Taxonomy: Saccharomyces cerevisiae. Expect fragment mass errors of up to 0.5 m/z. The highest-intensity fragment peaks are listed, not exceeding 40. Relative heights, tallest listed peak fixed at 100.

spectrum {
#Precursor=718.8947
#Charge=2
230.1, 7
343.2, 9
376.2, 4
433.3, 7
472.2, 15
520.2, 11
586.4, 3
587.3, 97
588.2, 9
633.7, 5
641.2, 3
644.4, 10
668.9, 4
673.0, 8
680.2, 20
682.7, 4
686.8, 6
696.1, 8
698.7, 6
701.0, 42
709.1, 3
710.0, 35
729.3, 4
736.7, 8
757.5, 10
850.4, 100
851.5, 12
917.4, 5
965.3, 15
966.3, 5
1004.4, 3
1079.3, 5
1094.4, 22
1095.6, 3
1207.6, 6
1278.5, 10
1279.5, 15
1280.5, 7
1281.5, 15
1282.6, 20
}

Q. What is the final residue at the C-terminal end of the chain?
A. It is lysine (K).

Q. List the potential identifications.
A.
  (tmt)-IEDGIC(cam)SGK(tmt): secure

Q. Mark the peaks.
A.
* 343.2 = b1
* 376.2 = y1
* 433.3 = y2
* 472.2 = b2
* 520.2 = y3
* 587.3 = b3
* 588.2 = b3 isotope
* 644.4 = b4
* 680.2 = y4
* 710.0 = p-H2O++
* 729.3 = a5
* 757.5 = b5
* 850.4 = y6
* 851.5 = y6 isotope
* 917.4 = b6
* 965.3 = y7
* 966.3 = y7 isotope
* 1004.4 = b7
* 1094.4 = y8
* 1095.6 = y8 isotope

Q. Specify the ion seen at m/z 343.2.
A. It is b1 at m/z 343.2: the first residue (I), charge 1+.

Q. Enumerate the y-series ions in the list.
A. y1, y2, y3, y4, y6, y7 and y8.